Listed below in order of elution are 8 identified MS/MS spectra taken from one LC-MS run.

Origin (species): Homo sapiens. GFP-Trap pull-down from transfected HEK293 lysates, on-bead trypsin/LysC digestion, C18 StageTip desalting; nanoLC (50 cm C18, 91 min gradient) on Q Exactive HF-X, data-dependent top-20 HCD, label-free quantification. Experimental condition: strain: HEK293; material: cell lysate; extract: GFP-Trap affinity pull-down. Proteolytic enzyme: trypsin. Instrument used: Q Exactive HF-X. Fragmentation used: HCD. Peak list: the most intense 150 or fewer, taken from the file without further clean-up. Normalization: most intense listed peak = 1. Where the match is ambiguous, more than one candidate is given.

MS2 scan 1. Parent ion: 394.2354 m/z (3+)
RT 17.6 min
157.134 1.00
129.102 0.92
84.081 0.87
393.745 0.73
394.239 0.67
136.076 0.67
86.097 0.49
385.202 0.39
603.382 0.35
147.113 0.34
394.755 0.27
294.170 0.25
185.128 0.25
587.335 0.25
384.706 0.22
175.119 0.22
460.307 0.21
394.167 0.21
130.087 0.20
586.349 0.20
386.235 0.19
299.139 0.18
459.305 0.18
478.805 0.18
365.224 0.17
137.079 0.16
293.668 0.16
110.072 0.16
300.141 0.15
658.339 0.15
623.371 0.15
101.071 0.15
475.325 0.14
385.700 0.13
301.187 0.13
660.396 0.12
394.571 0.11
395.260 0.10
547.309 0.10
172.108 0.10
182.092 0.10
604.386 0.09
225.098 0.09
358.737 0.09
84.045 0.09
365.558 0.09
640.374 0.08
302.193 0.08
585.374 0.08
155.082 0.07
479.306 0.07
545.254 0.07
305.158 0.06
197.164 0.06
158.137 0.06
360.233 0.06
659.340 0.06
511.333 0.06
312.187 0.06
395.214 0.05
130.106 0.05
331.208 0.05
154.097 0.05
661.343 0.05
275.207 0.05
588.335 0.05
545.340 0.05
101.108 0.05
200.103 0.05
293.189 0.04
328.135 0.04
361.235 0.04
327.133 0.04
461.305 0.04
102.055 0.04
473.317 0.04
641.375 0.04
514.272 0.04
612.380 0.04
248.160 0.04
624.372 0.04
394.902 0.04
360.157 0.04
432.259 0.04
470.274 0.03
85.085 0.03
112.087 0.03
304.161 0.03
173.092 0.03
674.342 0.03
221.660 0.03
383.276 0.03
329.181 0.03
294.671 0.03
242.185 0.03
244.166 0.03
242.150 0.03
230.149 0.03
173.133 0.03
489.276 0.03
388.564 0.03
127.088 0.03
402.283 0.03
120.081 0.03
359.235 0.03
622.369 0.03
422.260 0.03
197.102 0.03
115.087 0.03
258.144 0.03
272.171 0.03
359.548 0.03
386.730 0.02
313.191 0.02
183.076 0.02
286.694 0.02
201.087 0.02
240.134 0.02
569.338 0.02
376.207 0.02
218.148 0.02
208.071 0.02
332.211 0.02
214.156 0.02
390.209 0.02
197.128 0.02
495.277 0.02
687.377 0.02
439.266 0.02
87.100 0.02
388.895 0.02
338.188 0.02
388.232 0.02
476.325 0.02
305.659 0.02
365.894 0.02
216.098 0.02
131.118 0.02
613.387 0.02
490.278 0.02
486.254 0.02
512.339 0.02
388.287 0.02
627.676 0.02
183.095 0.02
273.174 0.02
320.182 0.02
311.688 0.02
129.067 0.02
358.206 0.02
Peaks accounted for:
ion	m/z
y1	175.119
y3	402.283
y4	473.317
y5^2	286.694
y7^2	422.260
y8^2	478.805
y9^3	365.224
b2	225.098
b3	338.188
b5^2	305.158
b7^2	390.209
b9-17^2	495.277
a2	197.102
precursor-18^3	388.232
precursor-17^3	388.564
Imm-K-17	84.081
Imm-L/I	86.097
Imm-K	101.108
Imm-H	110.072
Imm-R-17	112.087
Imm-K-17 iso1	85.085
Imm-L/I iso1	87.100
b5^2 iso1	305.659
y9^3 iso1	365.558
y9^3 iso2	365.894
precursor-17^3 iso1	388.895
y8^2 iso1	479.306
Rank 1: SHIRDVAVKR (confidence 0.90)
Error: +0.6 ppm
Bonds covered: 7 of 9
Stretches of unproven order: R4-D5, V8-K9

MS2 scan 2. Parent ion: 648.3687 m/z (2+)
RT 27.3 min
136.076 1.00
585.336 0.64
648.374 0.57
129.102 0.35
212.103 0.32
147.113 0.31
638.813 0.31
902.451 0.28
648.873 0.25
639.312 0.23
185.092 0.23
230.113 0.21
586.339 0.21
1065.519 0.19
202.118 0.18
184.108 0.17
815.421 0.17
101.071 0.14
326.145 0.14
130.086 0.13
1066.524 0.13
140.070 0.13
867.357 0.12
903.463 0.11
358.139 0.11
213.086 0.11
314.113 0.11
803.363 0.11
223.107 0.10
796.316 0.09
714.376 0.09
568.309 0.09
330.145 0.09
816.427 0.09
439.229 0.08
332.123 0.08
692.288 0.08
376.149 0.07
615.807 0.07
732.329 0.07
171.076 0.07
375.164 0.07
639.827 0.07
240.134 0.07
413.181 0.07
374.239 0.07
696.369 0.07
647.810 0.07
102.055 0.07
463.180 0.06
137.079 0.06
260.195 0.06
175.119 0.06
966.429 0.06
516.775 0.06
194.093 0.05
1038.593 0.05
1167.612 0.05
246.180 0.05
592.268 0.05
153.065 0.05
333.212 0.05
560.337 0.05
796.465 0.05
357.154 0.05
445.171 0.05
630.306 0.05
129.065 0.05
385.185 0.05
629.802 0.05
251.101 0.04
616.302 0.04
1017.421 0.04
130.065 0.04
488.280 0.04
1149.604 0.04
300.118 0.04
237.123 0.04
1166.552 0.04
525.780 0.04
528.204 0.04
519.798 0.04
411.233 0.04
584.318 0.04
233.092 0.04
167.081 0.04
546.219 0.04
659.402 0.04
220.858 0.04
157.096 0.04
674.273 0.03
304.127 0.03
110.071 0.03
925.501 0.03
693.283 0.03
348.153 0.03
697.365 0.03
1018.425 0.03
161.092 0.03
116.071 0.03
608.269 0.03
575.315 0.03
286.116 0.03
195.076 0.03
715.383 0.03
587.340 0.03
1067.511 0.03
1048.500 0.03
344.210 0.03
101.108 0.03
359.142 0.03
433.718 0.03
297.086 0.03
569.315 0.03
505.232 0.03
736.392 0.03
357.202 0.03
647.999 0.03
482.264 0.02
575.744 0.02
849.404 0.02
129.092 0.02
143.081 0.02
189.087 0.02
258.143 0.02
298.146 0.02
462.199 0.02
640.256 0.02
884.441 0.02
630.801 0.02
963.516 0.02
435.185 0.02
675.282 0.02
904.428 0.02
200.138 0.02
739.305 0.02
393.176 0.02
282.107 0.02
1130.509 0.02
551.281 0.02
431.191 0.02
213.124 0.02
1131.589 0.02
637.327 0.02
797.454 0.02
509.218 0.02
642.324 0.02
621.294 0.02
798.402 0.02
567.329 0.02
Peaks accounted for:
ion	m/z
y1	147.113
y2	246.180
y3	333.212
y5	560.337
y6	659.402
y7	796.465
y8	925.501
y9	1038.593
y9^2	519.798
y10	1167.612
y10^2	584.318
b2	258.143
b5	637.327
b6	736.392
b8	963.516
b8^2	482.264
b9^2	525.780
b10	1149.604
b10^2	575.315
y1-18	129.102
y1-17	130.086
b2-18	240.134
b9-18^2	516.775
b10-18	1131.589
a1	101.108
Imm-E	102.055
Imm-H	110.071
Rank 1: KELEHVNLSVK (confidence 0.90)
Error: -1.3 ppm
Bonds covered: 9 of 10
Stretches of unproven order: N7-L8
Apparently also in the isolation window: QTYSTEPNNLK, 2+, precursor 647.82. Ions: b2 230.113, y2 260.195, y3 374.239, b3 393.176, y4 488.280, y5 585.336, y6 714.376, y7 815.421, y8 902.451, y9 1065.519

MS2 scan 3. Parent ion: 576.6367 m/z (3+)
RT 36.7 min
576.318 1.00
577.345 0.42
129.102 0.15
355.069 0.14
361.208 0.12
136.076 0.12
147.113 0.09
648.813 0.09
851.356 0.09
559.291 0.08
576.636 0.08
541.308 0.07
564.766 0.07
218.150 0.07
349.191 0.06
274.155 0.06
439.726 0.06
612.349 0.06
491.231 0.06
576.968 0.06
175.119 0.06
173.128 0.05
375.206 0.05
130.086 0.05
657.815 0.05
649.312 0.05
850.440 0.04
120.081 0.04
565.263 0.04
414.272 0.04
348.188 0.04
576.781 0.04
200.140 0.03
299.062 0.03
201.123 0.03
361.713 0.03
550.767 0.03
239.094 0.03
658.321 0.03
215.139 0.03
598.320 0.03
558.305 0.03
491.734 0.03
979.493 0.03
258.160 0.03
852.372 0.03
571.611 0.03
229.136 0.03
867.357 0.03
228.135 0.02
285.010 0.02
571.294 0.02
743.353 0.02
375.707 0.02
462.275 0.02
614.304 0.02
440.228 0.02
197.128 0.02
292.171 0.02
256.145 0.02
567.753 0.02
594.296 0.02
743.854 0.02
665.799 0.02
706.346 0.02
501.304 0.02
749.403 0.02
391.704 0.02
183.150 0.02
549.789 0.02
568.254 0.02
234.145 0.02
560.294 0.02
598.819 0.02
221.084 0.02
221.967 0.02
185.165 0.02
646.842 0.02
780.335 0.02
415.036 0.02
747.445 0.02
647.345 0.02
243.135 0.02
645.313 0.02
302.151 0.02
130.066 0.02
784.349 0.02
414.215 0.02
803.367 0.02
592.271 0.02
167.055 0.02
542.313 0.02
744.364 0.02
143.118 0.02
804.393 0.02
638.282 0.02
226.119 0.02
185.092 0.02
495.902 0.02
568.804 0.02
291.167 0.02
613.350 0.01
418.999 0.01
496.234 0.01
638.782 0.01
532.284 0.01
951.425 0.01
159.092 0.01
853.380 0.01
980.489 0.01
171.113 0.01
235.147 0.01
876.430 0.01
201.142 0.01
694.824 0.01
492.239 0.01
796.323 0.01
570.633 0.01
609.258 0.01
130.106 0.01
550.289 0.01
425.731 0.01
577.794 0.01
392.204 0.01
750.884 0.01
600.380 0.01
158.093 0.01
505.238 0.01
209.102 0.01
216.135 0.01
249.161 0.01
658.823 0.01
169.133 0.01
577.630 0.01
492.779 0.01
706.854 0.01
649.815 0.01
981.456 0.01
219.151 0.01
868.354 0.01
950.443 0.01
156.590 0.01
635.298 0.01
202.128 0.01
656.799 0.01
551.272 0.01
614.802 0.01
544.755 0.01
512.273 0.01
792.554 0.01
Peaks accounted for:
ion	m/z
y1	147.113
y2	218.150
y4	414.272
y5	501.304
y6	600.380
y7	747.445
y8	850.440
y8^2	425.731
y9	979.493
y11^2	594.296
b5	541.308
b6	612.349
b7	749.403
b7^2	375.206
b8^2	439.726
b9	981.456
b9^2	491.231
b10^2	564.766
b11^2	614.304
b12^2	657.815
b13^2	706.346
y1-18	129.102
y1-17	130.086
y2-18	200.140
y2-17	201.123
y6-17^2	292.171
b12-18^2	648.813
a2	185.165
precursor-18^3	570.633
precursor^3	576.636
Imm-F	120.081
y1-18 iso1	130.106
y2-17 iso1	202.128
y2 iso1	219.151
b7^2 iso1	375.707
b8^2 iso1	440.228
b9^2 iso1	491.734
b9^2 iso2	492.239
b5 iso1	542.313
b10^2 iso1	565.263
precursor^3 iso1	576.968
b6 iso1	613.350
b11^2 iso1	614.802
b12-18^2 iso1	649.312
b12-18^2 iso2	649.815
b12^2 iso1	658.321
b12^2 iso2	658.823
b13^2 iso1	706.854
y9 iso1	980.489
Rank 1: LVRGDAHECFVSPVAK (confidence 0.99)
Error: +3.4 ppm
Bonds covered: 11 of 15
Stretches of unproven order: L1-D5

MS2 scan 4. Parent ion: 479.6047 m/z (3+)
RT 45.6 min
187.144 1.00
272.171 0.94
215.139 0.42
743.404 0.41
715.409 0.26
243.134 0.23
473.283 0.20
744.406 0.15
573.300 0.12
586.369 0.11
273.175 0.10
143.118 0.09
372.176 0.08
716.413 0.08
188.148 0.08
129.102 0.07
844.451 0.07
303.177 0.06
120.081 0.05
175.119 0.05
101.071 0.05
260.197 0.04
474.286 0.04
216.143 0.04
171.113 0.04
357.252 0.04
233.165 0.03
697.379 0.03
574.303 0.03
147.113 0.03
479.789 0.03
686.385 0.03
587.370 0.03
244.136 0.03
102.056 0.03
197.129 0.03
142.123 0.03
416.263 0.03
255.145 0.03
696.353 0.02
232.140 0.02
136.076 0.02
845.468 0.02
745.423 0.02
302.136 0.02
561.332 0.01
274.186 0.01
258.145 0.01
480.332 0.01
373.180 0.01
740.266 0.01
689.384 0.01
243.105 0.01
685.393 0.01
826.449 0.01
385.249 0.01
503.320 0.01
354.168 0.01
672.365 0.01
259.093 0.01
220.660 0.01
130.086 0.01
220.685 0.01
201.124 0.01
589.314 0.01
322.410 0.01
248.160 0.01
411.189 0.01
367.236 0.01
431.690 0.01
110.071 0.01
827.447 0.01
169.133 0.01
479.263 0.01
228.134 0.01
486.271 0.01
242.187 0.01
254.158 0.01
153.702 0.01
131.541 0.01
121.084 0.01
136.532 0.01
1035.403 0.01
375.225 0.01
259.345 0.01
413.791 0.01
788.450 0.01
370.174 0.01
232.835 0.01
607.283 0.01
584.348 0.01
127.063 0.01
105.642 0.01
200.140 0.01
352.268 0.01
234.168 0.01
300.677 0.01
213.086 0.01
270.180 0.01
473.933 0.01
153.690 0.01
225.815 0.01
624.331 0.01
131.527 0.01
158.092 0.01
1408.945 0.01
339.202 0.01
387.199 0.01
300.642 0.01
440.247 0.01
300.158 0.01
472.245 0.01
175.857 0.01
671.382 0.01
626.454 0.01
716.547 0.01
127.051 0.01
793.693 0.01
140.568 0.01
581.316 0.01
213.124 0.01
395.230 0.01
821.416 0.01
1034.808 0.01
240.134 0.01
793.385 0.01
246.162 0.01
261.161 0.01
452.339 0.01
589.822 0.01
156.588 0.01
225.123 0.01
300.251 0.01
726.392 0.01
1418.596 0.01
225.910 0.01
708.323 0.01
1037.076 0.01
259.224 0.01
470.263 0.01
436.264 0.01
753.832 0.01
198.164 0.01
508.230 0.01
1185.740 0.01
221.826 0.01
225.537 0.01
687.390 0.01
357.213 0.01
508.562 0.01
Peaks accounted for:
ion	m/z
y1	147.113
y2	260.197
y3	375.225
y4	503.320
y8^2	473.283
b2	258.145
b6	708.323
b10^2	589.314
y1-18	129.102
y1-17	130.086
y2-18	242.187
y3-18	357.213
b2-18	240.134
precursor-17^3	473.933
Imm-E	102.056
Imm-Y	136.076
Rank 1: KEAYDTLIKDLK (confidence 0.90)
Error: +0.0 ppm
Bonds covered: 7 of 11
Stretches of unproven order: K1-E2, A3-Y4, D5-T6
Apparently also in the isolation window: LEELGLAGR, 2+, precursor 479.27. Ions: y1 175.119, y2 232.140, b2 243.134, y3 303.177, b3 372.176, y4 416.263, y6 586.369, y7 715.409, y8 844.451

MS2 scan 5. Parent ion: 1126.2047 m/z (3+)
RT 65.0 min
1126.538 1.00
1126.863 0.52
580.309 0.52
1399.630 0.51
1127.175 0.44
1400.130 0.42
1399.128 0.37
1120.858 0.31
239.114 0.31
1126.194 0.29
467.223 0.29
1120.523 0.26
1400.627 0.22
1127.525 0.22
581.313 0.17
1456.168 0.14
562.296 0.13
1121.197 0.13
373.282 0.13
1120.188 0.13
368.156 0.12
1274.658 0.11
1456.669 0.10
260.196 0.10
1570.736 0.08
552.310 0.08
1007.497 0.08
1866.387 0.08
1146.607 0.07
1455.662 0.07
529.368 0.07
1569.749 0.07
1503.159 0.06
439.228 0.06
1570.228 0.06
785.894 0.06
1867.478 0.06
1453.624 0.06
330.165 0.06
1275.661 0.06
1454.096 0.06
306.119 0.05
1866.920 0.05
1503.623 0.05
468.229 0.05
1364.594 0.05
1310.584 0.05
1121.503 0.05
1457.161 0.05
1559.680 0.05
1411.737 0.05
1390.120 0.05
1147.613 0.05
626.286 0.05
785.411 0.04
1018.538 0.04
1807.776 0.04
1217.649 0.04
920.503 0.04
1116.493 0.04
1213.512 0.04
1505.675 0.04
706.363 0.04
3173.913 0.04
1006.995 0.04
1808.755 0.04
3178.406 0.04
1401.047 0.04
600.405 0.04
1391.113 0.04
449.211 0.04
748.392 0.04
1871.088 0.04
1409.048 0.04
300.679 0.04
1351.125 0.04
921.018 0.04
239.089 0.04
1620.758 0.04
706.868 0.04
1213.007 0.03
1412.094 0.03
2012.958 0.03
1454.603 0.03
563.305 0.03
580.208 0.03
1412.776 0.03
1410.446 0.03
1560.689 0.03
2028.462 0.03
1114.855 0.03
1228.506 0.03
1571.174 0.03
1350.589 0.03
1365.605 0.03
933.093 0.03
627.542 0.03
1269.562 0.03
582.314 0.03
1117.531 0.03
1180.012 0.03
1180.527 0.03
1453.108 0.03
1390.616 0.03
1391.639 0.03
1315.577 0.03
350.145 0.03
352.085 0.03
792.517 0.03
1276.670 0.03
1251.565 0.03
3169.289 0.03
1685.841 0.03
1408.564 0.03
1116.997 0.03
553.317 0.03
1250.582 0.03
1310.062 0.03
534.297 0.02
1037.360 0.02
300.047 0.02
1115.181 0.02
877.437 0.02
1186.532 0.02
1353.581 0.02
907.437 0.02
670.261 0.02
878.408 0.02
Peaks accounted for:
ion	m/z
y2	260.196
y3	373.282
y5	529.368
y6	600.405
y10	1018.538
y12	1146.607
y13	1217.649
y14	1274.658
y15	1411.737
y15^2	706.363
y17^2	785.411
y22^2	1006.995
y26^2	1250.582
y29^2	1399.128
y30^2	1455.662
y32^2	1569.749
b2	239.114
b3	368.156
b4	467.223
b5	580.309
b7	748.392
b8	877.437
b8^2	439.228
b12	1364.594
b17	1807.776
b24^2	1180.012
b26^2	1310.062
b27^2	1353.581
b30^2	1453.108
y29-18^2	1390.120
b3-18	350.145
b4-18	449.211
b5-18	562.296
b10-18	1117.531
a5	552.310
precursor-18^3	1120.188
precursor^3	1126.194
int(TEV)	330.165
int(PAEEEN)	670.261
b4 iso1	468.229
a5 iso1	553.317
b5 iso1	581.313
b5 iso2	582.314
y15^2 iso1	706.868
y22^2 iso1	1007.497
precursor-18^3 iso1	1120.523
precursor-18^3 iso2	1120.858
precursor-18^3 iso3	1121.197
precursor^3 iso1	1126.538
precursor^3 iso2	1126.863
y12 iso1	1147.613
y14 iso1	1275.661
y14 iso2	1276.670
b12 iso1	1365.605
y29-18^2 iso1	1390.616
y29-18^2 iso2	1391.113
y29^2 iso1	1399.630
y29^2 iso2	1400.130
y29^2 iso3	1400.627
y30^2 iso1	1456.168
y30^2 iso2	1456.669
y30^2 iso3	1457.161
Rank 1: HTEVLPAEEENDSLGADGTHGAGAMESAAGVLIK (confidence 0.99)
Error: +1.0 ppm
Bonds covered: 20 of 33
Stretches of unproven order: H1-T2, P6-A7, E9-D12, S13-D17, G18-T19, G23-A24, M25-E26, I33-K34

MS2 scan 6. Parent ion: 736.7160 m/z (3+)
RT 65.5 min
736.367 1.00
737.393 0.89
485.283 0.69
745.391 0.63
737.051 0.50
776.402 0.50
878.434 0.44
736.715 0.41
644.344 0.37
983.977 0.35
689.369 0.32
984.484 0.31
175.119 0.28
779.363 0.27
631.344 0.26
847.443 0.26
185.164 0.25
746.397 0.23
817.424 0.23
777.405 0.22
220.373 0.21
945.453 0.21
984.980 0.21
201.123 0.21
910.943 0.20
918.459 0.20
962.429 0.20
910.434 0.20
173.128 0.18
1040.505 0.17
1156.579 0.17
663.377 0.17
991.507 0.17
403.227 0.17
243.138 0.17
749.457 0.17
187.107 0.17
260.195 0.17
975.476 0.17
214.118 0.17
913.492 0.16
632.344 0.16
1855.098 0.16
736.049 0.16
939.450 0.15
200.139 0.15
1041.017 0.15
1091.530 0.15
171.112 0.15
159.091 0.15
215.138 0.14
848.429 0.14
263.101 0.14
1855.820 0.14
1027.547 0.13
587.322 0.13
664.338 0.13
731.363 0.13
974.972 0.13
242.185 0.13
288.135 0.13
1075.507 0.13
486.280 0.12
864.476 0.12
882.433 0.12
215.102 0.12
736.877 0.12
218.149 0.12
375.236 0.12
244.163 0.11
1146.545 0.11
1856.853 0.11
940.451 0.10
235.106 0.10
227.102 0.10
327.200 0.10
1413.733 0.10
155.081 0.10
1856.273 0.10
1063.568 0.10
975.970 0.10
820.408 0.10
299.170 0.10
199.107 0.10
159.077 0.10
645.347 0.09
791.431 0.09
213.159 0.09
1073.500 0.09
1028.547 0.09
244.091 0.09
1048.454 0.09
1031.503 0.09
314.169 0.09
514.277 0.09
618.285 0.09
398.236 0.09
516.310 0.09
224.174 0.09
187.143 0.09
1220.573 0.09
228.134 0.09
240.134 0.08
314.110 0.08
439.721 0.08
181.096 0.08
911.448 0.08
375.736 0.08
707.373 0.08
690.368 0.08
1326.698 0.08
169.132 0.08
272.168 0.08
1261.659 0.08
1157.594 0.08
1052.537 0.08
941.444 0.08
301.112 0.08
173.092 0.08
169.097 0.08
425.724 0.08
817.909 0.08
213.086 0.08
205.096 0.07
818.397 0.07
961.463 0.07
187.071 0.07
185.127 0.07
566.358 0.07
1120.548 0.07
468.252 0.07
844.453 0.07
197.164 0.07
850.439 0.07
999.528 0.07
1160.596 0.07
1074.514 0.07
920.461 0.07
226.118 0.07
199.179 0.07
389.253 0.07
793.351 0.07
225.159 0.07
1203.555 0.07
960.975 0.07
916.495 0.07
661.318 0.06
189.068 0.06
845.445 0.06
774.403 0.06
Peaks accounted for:
ion	m/z
y2	260.195
y3^2	187.143
y6	749.457
y6^2	375.236
y7	864.476
y8	1027.547
y8^2	514.277
y9	1156.579
y11	1326.698
y12	1413.733
y12^2	707.373
y14^2	817.424
y16^2	910.434
y17^2	983.977
y18^2	1040.505
b2	242.185
b3	389.253
b8	882.433
b9	939.450
b10	1052.537
b17^2	974.972
b18^2	1031.503
b2-18	224.174
b2-17	225.159
precursor^3	736.715
y6^2 iso1	375.736
precursor^3 iso1	737.051
y16^2 iso1	910.943
y16^2 iso2	911.448
b9 iso1	940.451
b17^2 iso1	975.476
b17^2 iso2	975.970
y17^2 iso1	984.484
y17^2 iso2	984.980
y8 iso1	1028.547
Rank 1: KLFGEGYSGLEYDYRGLIK (confidence 0.99)
Error: -0.0 ppm
Bonds covered: 14 of 18
Stretches of unproven order: G4-E5, G6-Y7, Y14-G16
Apparently also in the isolation window: LGEHNIDVLEGNEQFINAAK, 3+, precursor 737.71. Ions: b2 171.112, y2 218.149, y4 403.227, y5 516.310, y6 663.377, b6 664.338, b7 779.363, y7 791.431, b8 878.434

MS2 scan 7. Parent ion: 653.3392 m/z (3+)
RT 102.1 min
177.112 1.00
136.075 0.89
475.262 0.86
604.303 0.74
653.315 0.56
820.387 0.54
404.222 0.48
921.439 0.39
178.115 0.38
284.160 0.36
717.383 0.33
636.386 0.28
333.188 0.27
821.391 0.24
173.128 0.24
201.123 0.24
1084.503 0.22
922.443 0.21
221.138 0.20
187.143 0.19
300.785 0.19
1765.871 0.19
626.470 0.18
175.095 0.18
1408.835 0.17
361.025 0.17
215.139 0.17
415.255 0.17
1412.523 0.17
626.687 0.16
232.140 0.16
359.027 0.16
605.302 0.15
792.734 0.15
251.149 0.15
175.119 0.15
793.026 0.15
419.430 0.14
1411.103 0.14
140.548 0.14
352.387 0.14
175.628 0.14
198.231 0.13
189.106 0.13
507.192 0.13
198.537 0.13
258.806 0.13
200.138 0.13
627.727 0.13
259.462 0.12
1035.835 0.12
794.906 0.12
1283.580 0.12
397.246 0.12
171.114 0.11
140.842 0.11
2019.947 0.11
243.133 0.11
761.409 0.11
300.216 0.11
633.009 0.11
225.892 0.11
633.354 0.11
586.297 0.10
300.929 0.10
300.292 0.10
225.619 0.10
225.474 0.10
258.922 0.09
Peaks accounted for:
ion	m/z
y1	175.119
y2	232.140
y3	333.188
y4	404.222
y5	475.262
y6	604.303
y7	717.383
y8	820.387
y9	921.439
y10	1084.503
y13	1283.580
b2	201.123
b4	415.255
y6-18	586.297
b3-18	284.160
b4-18	397.246
b18-18	1765.871
a2	173.128
int(TI-28)	187.143
int(TI)	215.139
int(LE)	243.133
Imm-Y	136.075
y6 iso1	605.302
y8 iso1	821.391
y9 iso1	922.443
Rank 1: ISTILFGAAYTCLEAATGR (confidence 0.99)
Error: -1.1 ppm
Bonds covered: 13 of 18
Stretches of unproven order: I1-S2, T3-I4, L5-F6, G7-A9

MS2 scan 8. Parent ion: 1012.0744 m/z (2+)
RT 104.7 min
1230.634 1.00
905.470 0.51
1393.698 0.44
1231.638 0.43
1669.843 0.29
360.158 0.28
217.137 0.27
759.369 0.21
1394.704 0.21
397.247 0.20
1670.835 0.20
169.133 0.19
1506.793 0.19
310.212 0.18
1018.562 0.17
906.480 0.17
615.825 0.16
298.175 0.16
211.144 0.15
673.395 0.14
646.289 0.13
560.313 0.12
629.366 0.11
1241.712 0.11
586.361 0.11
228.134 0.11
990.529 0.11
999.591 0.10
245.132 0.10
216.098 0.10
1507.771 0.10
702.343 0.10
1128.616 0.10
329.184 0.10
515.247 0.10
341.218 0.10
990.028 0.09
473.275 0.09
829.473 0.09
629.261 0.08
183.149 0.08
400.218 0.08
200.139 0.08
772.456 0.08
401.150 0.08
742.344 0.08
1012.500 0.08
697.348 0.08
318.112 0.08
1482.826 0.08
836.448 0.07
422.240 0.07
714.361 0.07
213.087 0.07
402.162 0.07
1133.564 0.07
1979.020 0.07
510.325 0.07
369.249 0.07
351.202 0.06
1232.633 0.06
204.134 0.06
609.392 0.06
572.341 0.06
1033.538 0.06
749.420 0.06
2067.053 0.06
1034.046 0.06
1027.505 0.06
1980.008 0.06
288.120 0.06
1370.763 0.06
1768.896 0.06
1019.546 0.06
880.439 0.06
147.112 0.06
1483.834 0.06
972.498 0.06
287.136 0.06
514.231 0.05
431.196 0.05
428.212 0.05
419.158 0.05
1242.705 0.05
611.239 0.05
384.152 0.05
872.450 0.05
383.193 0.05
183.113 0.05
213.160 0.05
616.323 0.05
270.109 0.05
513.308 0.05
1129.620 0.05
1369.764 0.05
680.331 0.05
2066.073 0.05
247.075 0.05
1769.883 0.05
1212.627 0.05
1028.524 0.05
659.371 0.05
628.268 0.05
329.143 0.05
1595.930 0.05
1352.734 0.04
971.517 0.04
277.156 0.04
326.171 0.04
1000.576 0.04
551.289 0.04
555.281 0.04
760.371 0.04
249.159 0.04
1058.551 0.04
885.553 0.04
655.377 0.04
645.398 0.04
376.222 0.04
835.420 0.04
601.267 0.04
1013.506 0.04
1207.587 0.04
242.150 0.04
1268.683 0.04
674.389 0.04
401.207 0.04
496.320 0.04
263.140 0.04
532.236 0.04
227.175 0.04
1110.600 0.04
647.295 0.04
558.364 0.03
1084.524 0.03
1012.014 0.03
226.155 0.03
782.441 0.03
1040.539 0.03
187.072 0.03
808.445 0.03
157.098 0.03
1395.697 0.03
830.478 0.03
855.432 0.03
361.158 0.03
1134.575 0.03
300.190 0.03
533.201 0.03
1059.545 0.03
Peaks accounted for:
ion	m/z
y1	147.112
y6	572.341
y7	629.366
y9	829.473
y11	999.591
y12	1128.616
y13	1241.712
y14	1369.764
y15	1482.826
y16	1595.930
b2	157.098
b4	329.143
b5	428.212
b8	782.441
y12-18	1110.600
y14-17	1352.734
a5	400.218
y9 iso1	830.478
y12 iso1	1129.620
y14 iso1	1370.763
y15 iso1	1483.834
Rank 1: GVGDVLLQLEGISLGPGASLK (confidence 0.90)
Error: -0.9 ppm
Bonds covered: 12 of 20
Stretches of unproven order: G1-V2, G3-D4, G11-I12, S13-L14, P16-L20
Apparently also in the isolation window: IMDATNILVSPLVYLYPDIPKEEAFGK, 3+, precursor 1012.87. Ions: y2 204.134, b2 245.132, y3 351.202, b3 360.158, y4 422.240, b4 431.196, b7 759.369, b8 872.450, y8 905.470, b9 971.517, b10 1058.551, y11 1230.634, b12 1268.683, y12 1393.698, y14 1669.843, y18 2066.073